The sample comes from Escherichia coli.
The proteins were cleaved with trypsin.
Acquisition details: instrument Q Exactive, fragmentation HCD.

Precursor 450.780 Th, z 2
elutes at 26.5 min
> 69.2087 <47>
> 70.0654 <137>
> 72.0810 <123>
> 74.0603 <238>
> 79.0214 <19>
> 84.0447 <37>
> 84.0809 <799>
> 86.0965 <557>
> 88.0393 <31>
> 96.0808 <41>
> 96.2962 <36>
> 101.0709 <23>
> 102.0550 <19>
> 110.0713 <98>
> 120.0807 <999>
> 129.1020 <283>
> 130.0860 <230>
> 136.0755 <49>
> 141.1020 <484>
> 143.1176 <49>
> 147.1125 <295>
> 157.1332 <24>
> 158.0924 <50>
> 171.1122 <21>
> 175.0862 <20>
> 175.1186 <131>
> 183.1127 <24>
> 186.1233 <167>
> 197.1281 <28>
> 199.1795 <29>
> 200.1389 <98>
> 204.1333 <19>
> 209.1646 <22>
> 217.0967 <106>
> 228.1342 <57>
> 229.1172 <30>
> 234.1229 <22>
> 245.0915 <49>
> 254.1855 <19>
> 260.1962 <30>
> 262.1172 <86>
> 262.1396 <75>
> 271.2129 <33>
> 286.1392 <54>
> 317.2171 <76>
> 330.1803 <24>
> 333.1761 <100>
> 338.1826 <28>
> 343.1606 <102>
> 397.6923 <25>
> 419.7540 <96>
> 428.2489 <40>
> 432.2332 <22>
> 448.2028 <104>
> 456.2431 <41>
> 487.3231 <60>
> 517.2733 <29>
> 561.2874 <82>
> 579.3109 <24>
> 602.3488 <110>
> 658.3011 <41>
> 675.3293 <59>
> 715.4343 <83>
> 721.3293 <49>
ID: [Carbamidomethyl]-KIDGLGIK
P(correct): 0.80
Lower-ranked matches: K[Carbamidomethyl]IDGLGIK, 0.10
The doubt is over which residue is modified.
Protein: Peptidase B (pepB, P58473)
Residues: 50-57
Species: Escherichia coli
Measured neutral mass: 899.545 Da
Interpreted peaks under the best match: imm(K-NH3) = 84.0809 | imm(L/I) = 86.0965 | imm(D) = 88.0393 | y1-H2O = 129.1020 | y1-NH3 = 130.0860 | y1 = 147.1125 | b1 = 186.1233 | int GLG = 228.1342 | y2 = 260.1962 | a2 = 271.2129 | int IDG = 286.1392 | y3 = 317.2171 | int DGLG = 343.1606 | y5 = 487.3231 | y6 = 602.3488 | y7 = 715.4343